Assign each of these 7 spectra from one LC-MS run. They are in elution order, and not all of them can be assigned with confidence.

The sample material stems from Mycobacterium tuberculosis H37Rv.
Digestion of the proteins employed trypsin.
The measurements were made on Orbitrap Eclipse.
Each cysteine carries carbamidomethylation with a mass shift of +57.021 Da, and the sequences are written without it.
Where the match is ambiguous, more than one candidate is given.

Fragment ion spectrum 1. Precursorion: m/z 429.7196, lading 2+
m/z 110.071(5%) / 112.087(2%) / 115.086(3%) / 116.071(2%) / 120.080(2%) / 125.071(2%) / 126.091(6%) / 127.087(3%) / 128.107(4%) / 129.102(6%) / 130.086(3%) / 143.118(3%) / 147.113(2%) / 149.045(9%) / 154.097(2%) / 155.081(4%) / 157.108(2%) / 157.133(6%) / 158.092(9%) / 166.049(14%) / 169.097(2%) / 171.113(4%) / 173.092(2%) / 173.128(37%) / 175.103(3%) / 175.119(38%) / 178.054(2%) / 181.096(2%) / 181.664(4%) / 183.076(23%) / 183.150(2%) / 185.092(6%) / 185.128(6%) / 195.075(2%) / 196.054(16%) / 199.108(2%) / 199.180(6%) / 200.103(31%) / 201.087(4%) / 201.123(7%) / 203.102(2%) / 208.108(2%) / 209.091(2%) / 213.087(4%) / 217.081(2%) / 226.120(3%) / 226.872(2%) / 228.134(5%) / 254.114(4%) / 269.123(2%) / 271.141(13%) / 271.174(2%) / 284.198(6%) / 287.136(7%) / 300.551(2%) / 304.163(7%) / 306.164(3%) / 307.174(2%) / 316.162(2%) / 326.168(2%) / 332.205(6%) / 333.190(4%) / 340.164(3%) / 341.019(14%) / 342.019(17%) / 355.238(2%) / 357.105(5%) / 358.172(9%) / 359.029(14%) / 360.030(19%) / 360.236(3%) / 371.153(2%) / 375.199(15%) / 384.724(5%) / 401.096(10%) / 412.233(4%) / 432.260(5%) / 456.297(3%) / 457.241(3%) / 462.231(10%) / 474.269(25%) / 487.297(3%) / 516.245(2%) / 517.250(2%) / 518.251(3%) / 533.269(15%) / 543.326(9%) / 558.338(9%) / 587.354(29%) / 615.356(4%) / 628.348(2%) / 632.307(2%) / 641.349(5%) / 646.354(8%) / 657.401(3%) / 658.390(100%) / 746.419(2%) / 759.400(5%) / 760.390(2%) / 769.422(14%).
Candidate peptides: {"DPLAATDR": 0.40, "other": 0.60}
Interpreted peaks:
  175.119 y1
  533.269 y5
  462.231 y4
  158.092 y1-NH3
  646.354 y6
  185.092 a2
  213.087 b2
  326.168 b3
  157.108 y1-H2O
  195.075 b2-H2O
  628.348 y6-H2O
  516.245 y5-NH3
  112.087 imm(R-NH3)
Looks chimeric with: AQALVAER (2+), giving b2 200.103, b3 271.141, y2 304.163, y3 375.199, y4 474.269, y5 587.354, y6 658.390

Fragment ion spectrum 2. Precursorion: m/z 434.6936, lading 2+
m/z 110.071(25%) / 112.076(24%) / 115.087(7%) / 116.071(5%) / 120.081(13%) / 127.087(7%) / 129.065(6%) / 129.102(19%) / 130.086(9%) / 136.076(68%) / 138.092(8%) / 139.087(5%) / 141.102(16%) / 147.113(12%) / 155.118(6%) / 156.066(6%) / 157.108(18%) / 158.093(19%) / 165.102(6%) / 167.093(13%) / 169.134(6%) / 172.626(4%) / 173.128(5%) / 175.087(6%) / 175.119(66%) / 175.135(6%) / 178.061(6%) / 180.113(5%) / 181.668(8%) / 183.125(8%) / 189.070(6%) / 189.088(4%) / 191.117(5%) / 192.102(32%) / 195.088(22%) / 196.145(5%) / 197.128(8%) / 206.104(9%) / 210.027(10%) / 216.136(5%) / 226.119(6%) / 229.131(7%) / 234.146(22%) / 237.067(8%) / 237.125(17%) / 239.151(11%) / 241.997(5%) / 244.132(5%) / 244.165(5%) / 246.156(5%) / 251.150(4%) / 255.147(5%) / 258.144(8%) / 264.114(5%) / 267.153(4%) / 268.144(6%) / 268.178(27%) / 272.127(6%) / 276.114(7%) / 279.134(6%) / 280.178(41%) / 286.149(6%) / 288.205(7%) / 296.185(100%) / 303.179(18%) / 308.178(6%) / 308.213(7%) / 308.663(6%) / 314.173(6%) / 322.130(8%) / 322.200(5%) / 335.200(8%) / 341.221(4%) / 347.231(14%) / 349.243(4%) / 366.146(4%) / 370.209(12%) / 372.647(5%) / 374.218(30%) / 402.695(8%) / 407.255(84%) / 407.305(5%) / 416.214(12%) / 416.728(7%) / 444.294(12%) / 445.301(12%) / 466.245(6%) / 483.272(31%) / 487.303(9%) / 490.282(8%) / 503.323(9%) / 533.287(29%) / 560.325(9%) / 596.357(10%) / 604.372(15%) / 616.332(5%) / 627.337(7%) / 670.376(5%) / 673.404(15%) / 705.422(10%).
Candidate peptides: no confident match

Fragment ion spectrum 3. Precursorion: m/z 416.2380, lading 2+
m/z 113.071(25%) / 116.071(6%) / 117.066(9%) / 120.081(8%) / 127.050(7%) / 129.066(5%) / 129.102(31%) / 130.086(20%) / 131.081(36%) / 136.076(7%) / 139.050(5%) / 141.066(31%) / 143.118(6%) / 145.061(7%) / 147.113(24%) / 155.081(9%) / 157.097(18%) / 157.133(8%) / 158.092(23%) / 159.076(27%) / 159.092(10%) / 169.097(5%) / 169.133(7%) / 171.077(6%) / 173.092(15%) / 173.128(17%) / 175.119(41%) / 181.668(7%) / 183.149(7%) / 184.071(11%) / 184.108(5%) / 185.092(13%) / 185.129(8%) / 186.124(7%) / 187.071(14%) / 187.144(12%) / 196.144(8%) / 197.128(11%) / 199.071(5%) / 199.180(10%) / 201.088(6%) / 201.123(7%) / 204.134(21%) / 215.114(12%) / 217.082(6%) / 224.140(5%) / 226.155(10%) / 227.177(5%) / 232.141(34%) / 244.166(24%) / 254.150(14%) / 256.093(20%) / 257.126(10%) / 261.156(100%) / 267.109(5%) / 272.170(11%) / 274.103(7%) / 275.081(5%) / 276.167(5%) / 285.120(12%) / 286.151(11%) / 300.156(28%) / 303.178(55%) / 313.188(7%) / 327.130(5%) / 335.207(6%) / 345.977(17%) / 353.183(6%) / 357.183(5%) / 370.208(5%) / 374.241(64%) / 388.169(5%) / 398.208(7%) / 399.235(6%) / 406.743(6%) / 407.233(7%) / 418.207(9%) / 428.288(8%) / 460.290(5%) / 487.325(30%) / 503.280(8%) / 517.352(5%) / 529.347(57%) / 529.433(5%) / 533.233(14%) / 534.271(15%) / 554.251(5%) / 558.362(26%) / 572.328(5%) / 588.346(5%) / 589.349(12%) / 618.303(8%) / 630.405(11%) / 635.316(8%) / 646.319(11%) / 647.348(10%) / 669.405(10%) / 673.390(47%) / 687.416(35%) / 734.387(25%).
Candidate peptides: {"GSGTLLAGR": 0.95}
Error: +0.5 ppm
Bond coverage: 5 of 8
Interpreted peaks:
  529.347 y5
  303.178 y3
  175.119 y1
  687.416 y7
  232.141 y2
  158.092 y1-NH3
  215.114 y2-NH3
  285.120 b4-H2O
  184.071 b3-H2O
  286.151 y3-NH3
  669.405 y7-H2O
  117.066 a2
  127.050 b2-H2O
  407.233 parent-H2O^2
  398.208 b5-H2O
  145.061 b2
  399.235 y4-NH3
  335.207 y7-H2O^2
Looks chimeric with: GTDALIGGK (2+), giving y1 147.113, b2 159.076, y2 204.134, y3 261.156, b3 274.103, y4 374.241, y5 487.325, y6 558.362, y7 673.390

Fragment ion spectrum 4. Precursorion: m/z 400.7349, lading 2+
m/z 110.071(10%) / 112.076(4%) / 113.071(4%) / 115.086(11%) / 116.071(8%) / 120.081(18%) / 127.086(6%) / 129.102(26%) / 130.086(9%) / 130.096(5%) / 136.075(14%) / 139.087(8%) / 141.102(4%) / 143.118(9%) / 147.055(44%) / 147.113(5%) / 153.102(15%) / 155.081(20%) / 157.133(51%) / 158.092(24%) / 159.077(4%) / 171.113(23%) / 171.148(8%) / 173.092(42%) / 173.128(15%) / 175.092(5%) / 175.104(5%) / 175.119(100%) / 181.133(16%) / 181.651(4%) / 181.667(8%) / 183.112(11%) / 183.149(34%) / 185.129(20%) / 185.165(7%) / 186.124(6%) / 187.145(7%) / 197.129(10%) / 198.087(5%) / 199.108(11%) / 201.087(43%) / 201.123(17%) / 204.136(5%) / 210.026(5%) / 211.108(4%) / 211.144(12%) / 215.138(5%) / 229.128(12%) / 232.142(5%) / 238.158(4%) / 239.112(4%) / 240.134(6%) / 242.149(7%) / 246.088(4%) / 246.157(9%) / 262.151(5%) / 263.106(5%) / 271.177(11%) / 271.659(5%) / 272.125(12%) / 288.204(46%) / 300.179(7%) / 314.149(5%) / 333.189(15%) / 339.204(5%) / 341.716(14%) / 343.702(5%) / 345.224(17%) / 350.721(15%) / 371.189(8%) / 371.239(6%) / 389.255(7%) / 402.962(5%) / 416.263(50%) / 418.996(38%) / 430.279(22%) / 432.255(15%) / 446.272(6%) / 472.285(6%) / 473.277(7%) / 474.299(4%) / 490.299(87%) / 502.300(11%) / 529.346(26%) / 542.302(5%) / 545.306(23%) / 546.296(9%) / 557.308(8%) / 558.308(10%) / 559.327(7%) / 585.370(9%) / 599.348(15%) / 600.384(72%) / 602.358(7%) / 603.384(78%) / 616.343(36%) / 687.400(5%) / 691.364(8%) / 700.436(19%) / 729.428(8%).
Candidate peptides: {"AEAIAGLR": 0.85, "AEALGLAR": 0.10}
More than one sequence is compatible with the scan.
Error: +0.1 ppm
Bond coverage: 7 of 7
Interpreted peaks for the leading candidate:
  175.119 y1
  600.384 y6
  416.263 y4
  288.204 y2
  201.087 b2
  173.092 a2
  529.346 y5
  158.092 y1-NH3
  345.224 y3
  272.125 b3
  271.177 y2-NH3
  729.428 y7
  242.149 int IAG

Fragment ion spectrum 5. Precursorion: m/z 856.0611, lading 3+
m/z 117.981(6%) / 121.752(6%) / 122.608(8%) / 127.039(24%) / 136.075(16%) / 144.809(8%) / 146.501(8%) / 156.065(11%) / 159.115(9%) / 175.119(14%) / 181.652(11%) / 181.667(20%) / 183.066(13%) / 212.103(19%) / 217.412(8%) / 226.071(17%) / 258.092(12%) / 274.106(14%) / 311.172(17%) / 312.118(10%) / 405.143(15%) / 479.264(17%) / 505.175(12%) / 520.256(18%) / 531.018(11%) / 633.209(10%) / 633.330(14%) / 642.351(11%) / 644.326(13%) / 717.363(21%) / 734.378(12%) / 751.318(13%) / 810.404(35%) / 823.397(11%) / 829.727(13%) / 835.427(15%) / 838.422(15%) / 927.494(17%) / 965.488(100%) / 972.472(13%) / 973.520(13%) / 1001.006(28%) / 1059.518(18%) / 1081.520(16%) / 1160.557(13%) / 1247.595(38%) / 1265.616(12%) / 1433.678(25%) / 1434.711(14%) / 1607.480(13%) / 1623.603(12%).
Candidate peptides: unassigned

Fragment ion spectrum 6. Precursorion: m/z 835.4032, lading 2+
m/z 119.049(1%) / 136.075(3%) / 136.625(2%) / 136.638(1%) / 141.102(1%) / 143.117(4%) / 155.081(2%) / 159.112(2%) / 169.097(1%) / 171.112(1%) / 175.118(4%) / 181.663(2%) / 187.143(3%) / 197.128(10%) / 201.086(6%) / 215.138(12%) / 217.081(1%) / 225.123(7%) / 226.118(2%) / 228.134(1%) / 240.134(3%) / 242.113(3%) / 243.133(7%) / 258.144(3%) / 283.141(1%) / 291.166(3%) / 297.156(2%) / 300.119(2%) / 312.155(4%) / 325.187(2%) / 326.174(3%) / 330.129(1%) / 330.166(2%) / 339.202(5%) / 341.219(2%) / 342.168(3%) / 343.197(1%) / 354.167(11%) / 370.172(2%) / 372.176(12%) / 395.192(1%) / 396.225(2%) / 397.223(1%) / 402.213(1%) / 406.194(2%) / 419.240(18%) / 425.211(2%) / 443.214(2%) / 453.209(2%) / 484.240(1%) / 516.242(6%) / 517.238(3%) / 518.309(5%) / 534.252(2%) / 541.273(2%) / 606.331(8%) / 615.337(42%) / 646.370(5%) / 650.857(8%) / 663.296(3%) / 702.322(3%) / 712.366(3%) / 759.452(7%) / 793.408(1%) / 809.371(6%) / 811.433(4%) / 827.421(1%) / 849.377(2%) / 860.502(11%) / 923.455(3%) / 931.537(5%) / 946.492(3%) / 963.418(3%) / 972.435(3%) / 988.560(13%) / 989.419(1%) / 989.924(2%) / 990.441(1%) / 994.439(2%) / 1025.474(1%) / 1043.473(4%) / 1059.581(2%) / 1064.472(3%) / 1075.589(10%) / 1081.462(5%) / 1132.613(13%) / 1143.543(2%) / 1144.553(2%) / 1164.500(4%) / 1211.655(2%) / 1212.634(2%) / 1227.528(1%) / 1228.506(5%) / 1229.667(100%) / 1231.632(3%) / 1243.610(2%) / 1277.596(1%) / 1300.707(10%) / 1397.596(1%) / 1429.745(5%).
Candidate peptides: unknown
Several fragments fit a peptide of similar m/z: GISVVAPAGGAYSM(ox)YTNWEQDGSK (3+), giving b2 171.112, b3 258.144, y3 291.166, y4 406.194, y5 534.252, y6 663.296, y7 849.377, y8 963.418, y9 1064.472, y10 1227.528

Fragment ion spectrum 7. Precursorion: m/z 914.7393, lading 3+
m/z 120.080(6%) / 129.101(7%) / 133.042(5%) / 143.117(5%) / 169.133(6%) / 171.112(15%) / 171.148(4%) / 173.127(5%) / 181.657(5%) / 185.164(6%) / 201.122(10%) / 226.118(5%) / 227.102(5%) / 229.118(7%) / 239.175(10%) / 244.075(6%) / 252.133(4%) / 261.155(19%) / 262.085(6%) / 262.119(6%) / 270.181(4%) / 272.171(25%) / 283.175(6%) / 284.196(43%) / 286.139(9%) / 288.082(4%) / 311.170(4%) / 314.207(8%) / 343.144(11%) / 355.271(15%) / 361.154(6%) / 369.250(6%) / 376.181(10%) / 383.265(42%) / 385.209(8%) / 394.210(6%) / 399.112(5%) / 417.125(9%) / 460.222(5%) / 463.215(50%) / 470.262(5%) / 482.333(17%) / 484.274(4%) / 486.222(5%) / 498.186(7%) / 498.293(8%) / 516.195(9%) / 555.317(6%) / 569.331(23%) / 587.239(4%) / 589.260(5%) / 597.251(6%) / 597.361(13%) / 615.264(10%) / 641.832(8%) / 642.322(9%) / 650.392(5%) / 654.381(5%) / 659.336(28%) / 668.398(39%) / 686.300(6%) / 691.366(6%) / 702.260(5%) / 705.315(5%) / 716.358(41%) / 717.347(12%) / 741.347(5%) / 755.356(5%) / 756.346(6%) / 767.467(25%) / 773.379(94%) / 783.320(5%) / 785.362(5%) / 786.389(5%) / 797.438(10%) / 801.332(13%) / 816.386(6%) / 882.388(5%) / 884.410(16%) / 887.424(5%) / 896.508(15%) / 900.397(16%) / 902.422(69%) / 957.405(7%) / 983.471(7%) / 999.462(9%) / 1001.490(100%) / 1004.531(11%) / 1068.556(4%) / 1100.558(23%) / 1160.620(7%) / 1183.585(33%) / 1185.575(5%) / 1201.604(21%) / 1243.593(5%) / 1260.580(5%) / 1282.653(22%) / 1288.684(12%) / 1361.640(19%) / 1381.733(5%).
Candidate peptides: {"NFNPYTDIDWESPEFAVTDNDPR": 0.40, "other": 0.60}
Interpreted peaks:
  272.171 y2
  816.386 y7
  120.080 imm(F)
  262.119 b2
  887.424 y8
  1260.580 y11
Looks chimeric with: VALVVDAVEGDDVVCTVVEGGPVSDNK (3+), giving b2 171.112, y2 261.155, b3 284.196, y3 376.181, b4 383.265, y4 463.215, b5 482.333, b6 597.361, y6 659.336, b7 668.398, y7 716.358, b8 767.467, y8 773.379, b9 896.508, y9 902.422, y10 1001.490, b11 1068.556, y11 1100.558, b12 1183.585, y12 1201.604, b13 1282.653, y13 1361.640